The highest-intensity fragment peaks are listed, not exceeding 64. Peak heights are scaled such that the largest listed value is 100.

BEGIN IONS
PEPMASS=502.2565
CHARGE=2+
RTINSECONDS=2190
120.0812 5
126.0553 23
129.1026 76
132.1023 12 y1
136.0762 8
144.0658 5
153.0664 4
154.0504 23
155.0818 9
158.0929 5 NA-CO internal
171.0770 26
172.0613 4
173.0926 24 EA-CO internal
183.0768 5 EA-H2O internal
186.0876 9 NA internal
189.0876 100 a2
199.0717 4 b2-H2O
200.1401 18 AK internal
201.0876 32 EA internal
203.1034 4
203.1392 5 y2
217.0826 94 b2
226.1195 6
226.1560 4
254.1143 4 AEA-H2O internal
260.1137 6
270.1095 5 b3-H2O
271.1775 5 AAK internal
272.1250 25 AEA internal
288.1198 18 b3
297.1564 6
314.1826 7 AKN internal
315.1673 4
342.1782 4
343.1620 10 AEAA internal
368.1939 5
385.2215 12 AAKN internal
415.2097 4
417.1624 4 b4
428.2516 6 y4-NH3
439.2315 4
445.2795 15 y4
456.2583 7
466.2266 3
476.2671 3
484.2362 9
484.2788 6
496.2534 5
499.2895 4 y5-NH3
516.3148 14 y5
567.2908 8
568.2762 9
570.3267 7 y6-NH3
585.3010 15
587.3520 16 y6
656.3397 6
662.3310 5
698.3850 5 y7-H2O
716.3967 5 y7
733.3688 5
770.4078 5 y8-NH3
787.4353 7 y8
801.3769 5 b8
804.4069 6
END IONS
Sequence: SEAEAAKNAL 0.99
Theoretical neutral mass: 1002.4982 Da | Error: +0.3 ppm | Intensity explained: 61% | Measured neutral mass: 1002.498 Da | Residues the ladder does not order: S1-E2, K7-N8

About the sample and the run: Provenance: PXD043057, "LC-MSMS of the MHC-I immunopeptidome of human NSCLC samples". Derived from Homo sapiens. Sample details: material: lung tumor tissue; clinical group: non-small cell lung carcinoma; extract: MHC class I immunoprecipitation (W6/32), eluted peptides. Data were acquired on peptides that had not been treated with a protease. Source instrument: orbitrap.